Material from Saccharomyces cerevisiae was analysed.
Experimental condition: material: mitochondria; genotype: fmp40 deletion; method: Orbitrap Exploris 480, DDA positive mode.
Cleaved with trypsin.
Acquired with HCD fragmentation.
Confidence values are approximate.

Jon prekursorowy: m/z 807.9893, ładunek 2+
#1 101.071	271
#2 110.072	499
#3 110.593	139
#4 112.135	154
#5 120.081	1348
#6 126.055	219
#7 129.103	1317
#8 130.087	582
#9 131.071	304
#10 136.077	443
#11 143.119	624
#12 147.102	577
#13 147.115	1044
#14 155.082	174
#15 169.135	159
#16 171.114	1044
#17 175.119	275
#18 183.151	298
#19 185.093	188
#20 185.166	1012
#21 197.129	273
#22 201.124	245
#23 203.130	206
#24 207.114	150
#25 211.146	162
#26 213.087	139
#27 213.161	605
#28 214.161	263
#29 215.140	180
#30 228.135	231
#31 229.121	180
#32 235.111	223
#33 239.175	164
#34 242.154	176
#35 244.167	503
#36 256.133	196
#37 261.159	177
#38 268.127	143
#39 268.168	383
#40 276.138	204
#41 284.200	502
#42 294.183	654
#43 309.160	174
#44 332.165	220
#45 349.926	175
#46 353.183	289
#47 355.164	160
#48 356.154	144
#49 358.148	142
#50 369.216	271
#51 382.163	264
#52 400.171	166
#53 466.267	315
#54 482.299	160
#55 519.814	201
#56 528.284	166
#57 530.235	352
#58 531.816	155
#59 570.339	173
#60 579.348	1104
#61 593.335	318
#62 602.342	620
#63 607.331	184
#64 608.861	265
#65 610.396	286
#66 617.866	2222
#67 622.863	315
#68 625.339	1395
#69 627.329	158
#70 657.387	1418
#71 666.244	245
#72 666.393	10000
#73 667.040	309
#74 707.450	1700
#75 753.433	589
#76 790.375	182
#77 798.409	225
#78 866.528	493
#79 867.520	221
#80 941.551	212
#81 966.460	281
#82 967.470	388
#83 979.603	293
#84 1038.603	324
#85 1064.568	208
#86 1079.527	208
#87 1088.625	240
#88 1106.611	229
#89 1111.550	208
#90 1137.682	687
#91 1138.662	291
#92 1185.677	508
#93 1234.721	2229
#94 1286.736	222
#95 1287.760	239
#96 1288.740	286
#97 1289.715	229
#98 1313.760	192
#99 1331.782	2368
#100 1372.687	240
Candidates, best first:
- GLIPPGTLLKPSFFK (very strong, 99%)
Modifications: none
Precursor error: +5.9 ppm
From protein: Large ribosomal subunit protein uL3m (MRPL9, P31334)
Position in protein: 147-161
Protein's organism: Saccharomyces cerevisiae
Order not shown by the fragments: G1-L2, G6-T7, S12-F13
Fragment annotation: y12++ at 666.39, y12+ at 1331.78, y11+ at 1234.72, y11++ at 617.87, y12-H2O++ at 657.39, y5+ at 625.34, imm F at 120.08, y1-H2O+ at 129.10, b12-NH3++ at 579.35, b2+ at 171.11, y1+ at 147.12, y10+ at 1137.68, y2+ at 294.18, a2+ at 143.12, y6+ at 753.43, y1-NH3+ at 130.09, b3+ at 284.20, y7+ at 866.53, internal PPGTL at 466.27, internal IP-CO at 183.15, y8+ at 979.60, internal PPGT at 353.18, internal PGTLLK at 610.40, internal TL-H2O at 197.13, internal PGTL at 369.22, y11-H2O++ at 608.86, internal SF at 235.11, internal PSF at 332.17, internal PGT at 256.13, y12-H2O+ at 1313.76, internal PS at 185.09, y5-H2O+ at 607.33, internal TL at 215.14, internal PG at 155.08, y4+ at 528.28, internal IP at 211.15, internal PGTLL at 482.30, internal SF-CO at 207.11